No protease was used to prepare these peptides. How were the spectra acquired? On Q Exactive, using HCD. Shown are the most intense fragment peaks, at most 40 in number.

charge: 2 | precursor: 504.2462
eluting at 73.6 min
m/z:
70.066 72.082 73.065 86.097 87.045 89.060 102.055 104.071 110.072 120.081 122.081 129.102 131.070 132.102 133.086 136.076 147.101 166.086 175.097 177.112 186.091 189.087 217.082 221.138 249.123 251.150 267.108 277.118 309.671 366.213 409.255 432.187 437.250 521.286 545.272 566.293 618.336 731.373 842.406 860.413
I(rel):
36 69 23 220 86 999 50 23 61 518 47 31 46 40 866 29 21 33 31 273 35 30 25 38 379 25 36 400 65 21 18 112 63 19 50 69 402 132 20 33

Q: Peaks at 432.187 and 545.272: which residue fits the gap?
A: The peaks are 113.085 apart, matching leucine or isoleucine (L/I) with residue mass 113.084.

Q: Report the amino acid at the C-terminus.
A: Phenylalanine, i.e. F.

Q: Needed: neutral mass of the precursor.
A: M = (m/z − 1.00728) × 2 = 1006.478 Da.

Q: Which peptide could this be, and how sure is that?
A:
1. FESVIHEF [99%]

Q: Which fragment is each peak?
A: immonium V 72.082; immonium L/I 86.097; immonium E 102.055; immonium H 110.072; immonium F 120.081; y1 166.086; a2 249.123; b2 277.118; y3 432.187; internal SVIH 437.250; y4 545.272; y6 731.373; b7 842.406; y7 860.413

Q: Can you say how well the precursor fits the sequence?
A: Error +1.8 ppm vs. calculated m/z 504.2453.

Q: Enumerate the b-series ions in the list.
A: b2 and b7.

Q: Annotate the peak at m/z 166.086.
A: You are looking at y1 at m/z 166.086, which corresponds to the last residue (F), charge 1+.

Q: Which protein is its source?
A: Dolichyl-diphosphooligosaccharide--protein glycosyltransferase subunit STT3A (STT3A, P46977), residues 41 to 48.